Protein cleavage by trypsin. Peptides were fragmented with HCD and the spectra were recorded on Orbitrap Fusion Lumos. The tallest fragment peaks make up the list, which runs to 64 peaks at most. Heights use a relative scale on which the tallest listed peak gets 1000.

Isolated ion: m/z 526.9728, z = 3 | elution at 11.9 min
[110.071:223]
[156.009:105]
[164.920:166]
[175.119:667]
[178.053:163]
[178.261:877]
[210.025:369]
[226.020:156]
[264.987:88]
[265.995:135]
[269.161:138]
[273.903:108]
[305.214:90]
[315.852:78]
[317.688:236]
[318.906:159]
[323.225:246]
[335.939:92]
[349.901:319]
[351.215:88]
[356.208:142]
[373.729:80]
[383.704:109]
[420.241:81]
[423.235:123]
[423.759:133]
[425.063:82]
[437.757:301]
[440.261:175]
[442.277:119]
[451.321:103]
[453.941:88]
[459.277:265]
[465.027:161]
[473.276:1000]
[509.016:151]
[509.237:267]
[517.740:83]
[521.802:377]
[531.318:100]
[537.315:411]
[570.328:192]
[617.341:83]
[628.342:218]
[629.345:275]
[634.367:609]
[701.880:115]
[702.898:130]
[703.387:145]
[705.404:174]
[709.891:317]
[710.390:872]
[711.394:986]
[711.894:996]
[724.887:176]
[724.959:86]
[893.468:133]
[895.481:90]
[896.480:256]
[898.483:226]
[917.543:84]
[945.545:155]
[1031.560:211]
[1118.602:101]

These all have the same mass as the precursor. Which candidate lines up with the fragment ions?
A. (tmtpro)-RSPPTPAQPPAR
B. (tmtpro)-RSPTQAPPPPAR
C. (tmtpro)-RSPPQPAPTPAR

Answer B: (tmtpro)-RSPTQAPPPPAR.

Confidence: high
Peak labels:
ion	m/z
y1	175.12
y5(2+)	269.16
intact tag	305.21
y6(2+)	317.69
b4(2+)	373.73
y4-NH3	423.24
b5(2+)	437.76
y4	440.26
b6(2+)	473.28
b7(2+)	521.80
b2-NH3	531.32
y5	537.32
b8(2+)	570.33
y6-NH3	617.34
y6	634.37
b11(2+)	702.90
y7	705.40
a6	917.54
b6	945.55
y10	1031.56
y11	1118.60